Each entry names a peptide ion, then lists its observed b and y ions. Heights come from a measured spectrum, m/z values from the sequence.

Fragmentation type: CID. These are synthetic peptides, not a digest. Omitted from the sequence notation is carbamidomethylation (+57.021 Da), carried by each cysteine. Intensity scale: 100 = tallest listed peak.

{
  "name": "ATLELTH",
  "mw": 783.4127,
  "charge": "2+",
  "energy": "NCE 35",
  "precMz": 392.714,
  "peakList": [[156.077, 2, "y(1)"], [173.092, 31, "b(2)"], [257.124, 6, "y(2)"], [286.176, 2, "b(3)"], [306.671, 34, "y(5)(2+)"], [357.195, 10, "y(6)(2+)"], [370.208, 16, "y(3)"], [415.219, 7, "b(4)"], [499.251, 36, "y(4)"], [528.303, 4, "b(5)"], [612.335, 100, "y(5)"], [713.383, 2, "y(6)"]]
}

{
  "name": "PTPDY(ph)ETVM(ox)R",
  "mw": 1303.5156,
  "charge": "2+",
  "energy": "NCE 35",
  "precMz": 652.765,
  "peakList": [[199.108, 1, "b(2)"], [322.154, 1, "y(2)"], [411.187, 1, "b(4)"], [522.270, 3, "y(4)"], [553.715, 100, "y(8)(2+)"], [604.239, 7, "y(9)(2+)"], [894.343, 5, "y(6)"], [1009.370, 2, "y(7)"], [1106.422, 16, "y(8)"]]
}

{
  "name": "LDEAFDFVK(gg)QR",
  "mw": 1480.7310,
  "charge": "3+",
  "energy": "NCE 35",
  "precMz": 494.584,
  "peakList": [[175.119, 6, "y(1)"], [229.118, 12, "b(2)"], [273.161, 9, "y(3)(2+)"], [303.178, 25, "y(2)"], [322.696, 8, "y(4)(2+)"], [358.161, 8, "b(3)"], [396.230, 27, "y(5)(2+)"], [429.198, 8, "b(4)"], [453.743, 12, "y(6)(2+)"], [527.277, 23, "y(7)(2+)"], [545.315, 56, "y(3)"], [562.796, 20, "y(8)(2+)"], [576.266, 12, "b(5)"], [590.288, 6, "b(9)(2+)"], [627.317, 55, "y(9)(2+)"], [644.384, 14, "y(4)"], [654.317, 4, "b(10)(2+)"], [684.831, 100, "y(10)(2+)"], [691.293, 18, "b(6)"], [791.452, 4, "y(5)"], [838.362, 16, "b(7)"], [906.479, 3, "y(6)"], [937.430, 3, "b(8)"]]
}

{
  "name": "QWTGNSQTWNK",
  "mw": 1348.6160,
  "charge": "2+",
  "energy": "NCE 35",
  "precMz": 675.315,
  "peakList": [[261.156, 34, "y(2)"], [315.145, 20, "b(2)"], [382.190, 3, "y(6)(2+)"], [416.193, 11, "b(3)"], [447.235, 46, "y(3)"], [518.246, 94, "y(9)(2+)"], [548.283, 77, "y(4)"], [587.257, 6, "b(5)"], [611.286, 29, "y(10)(2+)"], [763.373, 74, "y(6)"], [802.348, 3, "b(7)"], [877.416, 26, "y(7)"], [903.396, 6, "b(8)"], [934.438, 74, "y(8)"], [1035.485, 100, "y(9)"], [1089.475, 6, "b(9)"], [1203.518, 9, "b(10)"], [1221.565, 6, "y(10)"]]
}

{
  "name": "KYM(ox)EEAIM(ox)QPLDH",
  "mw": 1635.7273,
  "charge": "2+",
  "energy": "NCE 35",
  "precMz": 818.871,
  "peakList": [[271.104, 17, "y(2)"], [292.166, 7, "b(2)"], [435.213, 5, "y(7)(2+)"], [439.201, 5, "b(3)"], [441.207, 5, "b(7)(2+)"], [481.241, 88, "y(4)"], [568.244, 10, "b(4)"], [578.754, 5, "b(9)(2+)"], [599.774, 7, "y(10)(2+)"], [609.299, 12, "y(5)"], [627.281, 5, "b(10)(2+)"], [673.292, 14, "y(11)(2+)"], [683.823, 2, "b(11)(2+)"], [697.286, 36, "b(5)"], [741.336, 62, "b(12)(2+)"], [754.823, 100, "y(12)(2+)"], [756.334, 74, "y(6)"], [768.323, 19, "b(6)"], [869.419, 29, "y(7)"], [881.407, 55, "b(7)"], [940.456, 38, "y(8)"], [1028.443, 36, "b(8)"], [1069.498, 29, "y(9)"], [1156.501, 67, "b(9)"], [1198.541, 19, "y(10)"], [1253.554, 7, "b(10)"], [1345.576, 12, "y(11)"], [1366.638, 19, "b(11)"], [1481.665, 71, "b(12)"], [1508.640, 12, "y(12)"]]
}